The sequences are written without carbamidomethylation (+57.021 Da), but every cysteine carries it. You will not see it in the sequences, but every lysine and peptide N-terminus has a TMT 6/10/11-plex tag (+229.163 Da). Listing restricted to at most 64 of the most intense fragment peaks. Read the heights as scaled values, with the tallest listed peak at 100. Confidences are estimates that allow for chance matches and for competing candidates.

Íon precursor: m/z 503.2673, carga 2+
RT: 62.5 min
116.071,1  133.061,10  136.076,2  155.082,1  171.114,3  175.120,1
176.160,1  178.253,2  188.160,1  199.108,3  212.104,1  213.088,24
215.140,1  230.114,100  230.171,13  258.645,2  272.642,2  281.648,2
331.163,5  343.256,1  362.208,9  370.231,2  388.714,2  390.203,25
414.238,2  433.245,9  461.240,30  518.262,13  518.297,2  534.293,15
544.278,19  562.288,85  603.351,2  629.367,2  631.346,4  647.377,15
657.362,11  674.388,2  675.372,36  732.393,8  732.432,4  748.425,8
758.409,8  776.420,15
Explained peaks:
133.061 y_1 +N
230.114 y_2 +P
331.163 y_3 +T
390.203 b_1 +C
461.240 b_2 +A
562.288 b_3 +T
675.372 b_4 +I
776.420 b_5 +T
212.104 y_2-H2O
213.088 y_2-NH3
544.278 b_3-H2O
657.362 b_4-H2O
758.409 b_5-H2O
362.208 a_1
433.245 a_2
534.293 a_3
647.377 a_4
748.425 a_5
171.114 int TP-CO
199.108 int TP
215.140 int TI
230.171 tag ion
Best match: CATITPN - 99%
PTMs: only the fixed ones
Molecular formula: C39[13C]4H73N10[15N]O14S
Intensity explained: 88%
Bond coverage: 6 of 6
Protein match: Isocitrate dehydrogenase [NADP] (Dhaf_1523, B8FP50)
Organism: Desulfitobacterium hafniense
Precursor neutral mass: 1004.520 Da

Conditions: The sample analysed here came from Desulfitobacterium hafniense DCB-2. Conditions of this sample: strain: DCB-2; material: cells; extract: OFF-Gel peptide fraction; fraction: 03. The peptides result from digestion with trypsin. Mass spectrometer: Orbitrap Fusion Lumos. Fragmentation method: HCD.